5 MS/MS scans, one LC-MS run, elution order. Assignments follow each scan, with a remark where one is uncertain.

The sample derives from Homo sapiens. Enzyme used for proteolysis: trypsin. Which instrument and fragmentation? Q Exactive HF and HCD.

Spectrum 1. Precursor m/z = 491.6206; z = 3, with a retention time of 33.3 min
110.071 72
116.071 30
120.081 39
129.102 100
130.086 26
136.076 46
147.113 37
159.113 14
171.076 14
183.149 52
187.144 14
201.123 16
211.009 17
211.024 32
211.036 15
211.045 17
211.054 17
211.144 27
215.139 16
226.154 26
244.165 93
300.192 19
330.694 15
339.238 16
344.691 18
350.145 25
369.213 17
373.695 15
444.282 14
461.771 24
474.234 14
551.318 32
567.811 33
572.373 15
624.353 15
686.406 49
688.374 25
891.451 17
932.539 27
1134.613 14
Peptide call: KPLPDHVSIVE(me)PK, high
Modifications: methylation on E11
Identified fragments:
110.071 72 Imm-H
116.071 30 ?
120.081 39 ?
129.102 100 y1-H2O
130.086 26 y1-NH3
136.076 46 ?
147.113 37 y1
159.113 14 ?
171.076 14 ?
183.149 52 int PL-CO
187.144 14 ?
201.123 16 int SI
211.009 17 ?
211.024 32 ?
211.036 15 ?
211.045 17 ?
211.054 17 ?
211.144 27 int PL
215.139 16 ?
226.154 26 b2
244.165 93 y2
300.192 19 y5++
330.694 15 ?
339.238 16 b3
344.691 18 b6++
350.145 25 int PDH
369.213 17 y3-H2O
373.695 15 ?
444.282 14 ?
461.771 24 y8++
474.234 14 ?
551.318 32 b5
567.811 33 y10++
572.373 15 ?
624.353 15 y11++
686.406 49 y6
688.374 25 b6
891.451 17 ?
932.539 27 ?
1134.613 14 y10

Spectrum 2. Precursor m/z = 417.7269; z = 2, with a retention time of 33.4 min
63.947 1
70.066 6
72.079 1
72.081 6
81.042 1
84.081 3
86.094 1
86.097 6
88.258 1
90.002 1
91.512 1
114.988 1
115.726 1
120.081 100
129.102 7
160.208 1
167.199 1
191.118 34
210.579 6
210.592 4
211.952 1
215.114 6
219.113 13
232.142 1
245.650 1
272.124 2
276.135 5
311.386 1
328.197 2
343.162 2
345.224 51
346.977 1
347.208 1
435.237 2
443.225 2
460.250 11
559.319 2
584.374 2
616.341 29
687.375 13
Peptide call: unknown

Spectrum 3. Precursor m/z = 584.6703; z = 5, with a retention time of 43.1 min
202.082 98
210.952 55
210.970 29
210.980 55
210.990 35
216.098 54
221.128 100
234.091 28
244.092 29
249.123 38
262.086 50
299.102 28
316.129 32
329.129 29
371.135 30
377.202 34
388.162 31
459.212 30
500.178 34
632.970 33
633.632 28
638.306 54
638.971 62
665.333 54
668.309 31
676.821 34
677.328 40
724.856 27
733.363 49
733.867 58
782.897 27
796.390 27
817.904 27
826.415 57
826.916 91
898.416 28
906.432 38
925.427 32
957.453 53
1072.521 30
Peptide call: SNWEAGNTFTC(cam)SVLHE(me)GLHNHHTEK, very low / SNWEAGNTFTC(cam)SVLHEGLHNHHTE(me)K, very low
These differ only in where the modification sits.
Identified fragments for the leading candidate:
202.082 98 b2
210.952 55 ?
210.970 29 ?
210.980 55 ?
210.990 35 ?
216.098 54 ?
221.128 100 ?
234.091 28 ?
244.092 29 ?
249.123 38 y4-NH3++
262.086 50 ?
299.102 28 ?
316.129 32 ?
329.129 29 ?
371.135 30 b3-NH3
377.202 34 y3
388.162 31 b3
459.212 30 ?
500.178 34 b4-NH3
632.970 33 ?
633.632 28 ?
638.306 54 y16+++
638.971 62 ?
665.333 54 ?
668.309 31 y11-NH3++
676.821 34 y11++
677.328 40 y11++ isotope
724.856 27 y12-NH3++
733.363 49 y12++
733.867 58 y12++ isotope
782.897 27 y13++
796.390 27 ?
817.904 27 y14-NH3++
826.415 57 y14++
826.916 91 y14++ isotope
898.416 28 ?
906.432 38 y15++
925.427 32 ?
957.453 53 ?
1072.521 30 y9

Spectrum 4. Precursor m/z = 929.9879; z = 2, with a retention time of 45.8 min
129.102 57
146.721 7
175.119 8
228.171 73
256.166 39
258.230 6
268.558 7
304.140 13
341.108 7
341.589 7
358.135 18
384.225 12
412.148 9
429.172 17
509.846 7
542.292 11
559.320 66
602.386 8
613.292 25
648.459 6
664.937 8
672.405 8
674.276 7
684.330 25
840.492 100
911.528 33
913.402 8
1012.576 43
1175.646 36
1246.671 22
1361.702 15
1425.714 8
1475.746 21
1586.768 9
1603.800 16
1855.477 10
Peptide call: (cam)-VVQNDAYTAPALPSSIR, moderate
Identified fragments:
129.102 57 a1
146.721 7 ?
175.119 8 y1
228.171 73 a2
256.166 39 b2
258.230 6 ?
268.558 7 ?
304.140 13 ?
341.108 7 ?
341.589 7 ?
358.135 18 int QND
384.225 12 b3
412.148 9 ?
429.172 17 int QNDA
509.846 7 ?
542.292 11 y5-NH3
559.320 66 y5
602.386 8 ?
613.292 25 b5
648.459 6 ?
664.937 8 ?
672.405 8 y6
674.276 7 ?
684.330 25 b6
840.492 100 y8
911.528 33 y9
913.402 8 ?
1012.576 43 y10
1175.646 36 y11
1246.671 22 y12
1361.702 15 y13
1425.714 8 ?
1475.746 21 y14
1586.768 9 y15-NH3
1603.800 16 y15
1855.477 10 ?

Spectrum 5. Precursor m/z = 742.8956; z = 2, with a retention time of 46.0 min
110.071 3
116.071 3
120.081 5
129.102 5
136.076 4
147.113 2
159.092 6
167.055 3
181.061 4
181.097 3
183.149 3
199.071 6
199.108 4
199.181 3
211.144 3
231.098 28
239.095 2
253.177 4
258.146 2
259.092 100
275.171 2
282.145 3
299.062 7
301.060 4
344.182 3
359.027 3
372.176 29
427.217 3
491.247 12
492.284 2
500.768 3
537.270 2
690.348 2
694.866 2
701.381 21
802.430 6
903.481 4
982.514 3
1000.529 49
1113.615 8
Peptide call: unknown